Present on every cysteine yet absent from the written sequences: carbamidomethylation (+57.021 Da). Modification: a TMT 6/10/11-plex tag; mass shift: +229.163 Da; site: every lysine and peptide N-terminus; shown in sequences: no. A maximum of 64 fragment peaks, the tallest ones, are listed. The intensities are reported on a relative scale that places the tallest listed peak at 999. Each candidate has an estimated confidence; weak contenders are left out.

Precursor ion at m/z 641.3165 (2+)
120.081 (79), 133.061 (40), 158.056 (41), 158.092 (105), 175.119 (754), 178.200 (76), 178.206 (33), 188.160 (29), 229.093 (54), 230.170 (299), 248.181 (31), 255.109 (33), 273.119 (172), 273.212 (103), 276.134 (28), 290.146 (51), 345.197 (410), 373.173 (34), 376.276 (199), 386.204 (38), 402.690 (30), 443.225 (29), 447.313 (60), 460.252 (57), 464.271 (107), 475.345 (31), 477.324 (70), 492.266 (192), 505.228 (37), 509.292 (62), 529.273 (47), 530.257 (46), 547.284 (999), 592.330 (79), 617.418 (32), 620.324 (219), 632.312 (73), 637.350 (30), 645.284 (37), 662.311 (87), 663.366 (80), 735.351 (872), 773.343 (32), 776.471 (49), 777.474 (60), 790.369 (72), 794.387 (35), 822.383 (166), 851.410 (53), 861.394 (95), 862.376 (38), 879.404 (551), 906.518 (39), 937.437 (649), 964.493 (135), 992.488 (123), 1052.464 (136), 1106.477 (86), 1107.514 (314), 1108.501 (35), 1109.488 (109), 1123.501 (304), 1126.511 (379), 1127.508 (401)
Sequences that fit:
#1 DFQDSGLDR | high
Chemical formula: C51[13C]4H85N14[15N]O20; Share of listed intensity explained: 73%; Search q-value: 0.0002; Taxon: Mus musculus; Measured neutral mass: 1280.618 Da; Order taken from the database: none
Matched peaks: {"imm. F": 120.081, "y1-NH3": 158.092, "y1": 175.119, "cleaved tag": 230.170, "y2-NH3": 273.119, "internal-FQ": 276.134, "y2": 290.146, "b1": 345.197, "internal-DSGL": 373.173, "y3-NH3": 386.204, "y4-NH3": 443.225, "y4": 460.252, "a2": 464.271, "b2": 492.266, "y5-H2O": 529.273, "y5-NH3": 530.257, "y5": 547.284, "a3": 592.330, "b3": 620.324, "precursor-H2O(2+)": 632.312, "y6-NH3": 645.284, "y6": 662.311, "b4": 735.351, "y7-NH3": 773.343, "y7": 790.369, "a5": 794.387, "b5": 822.383, "a6": 851.410, "b6-H2O": 861.394, "b6-NH3": 862.376, "b6": 879.404, "y8": 937.437, "a7": 964.493, "b7": 992.488, "b8": 1107.514}

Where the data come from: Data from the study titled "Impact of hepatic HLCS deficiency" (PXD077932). Sample origin: Mus musculus. Sample conditions: run type: fraction series; material: liver; genotype: Hlcs floxed; time: 24 h fasted; tmt mix: eGFP-injected control and iCre-injected Hlcs liver knockout; fraction: 7. The enzyme used for digestion was trypsin. Which instrument and fragmentation? Orbitrap Fusion Lumos and HCD.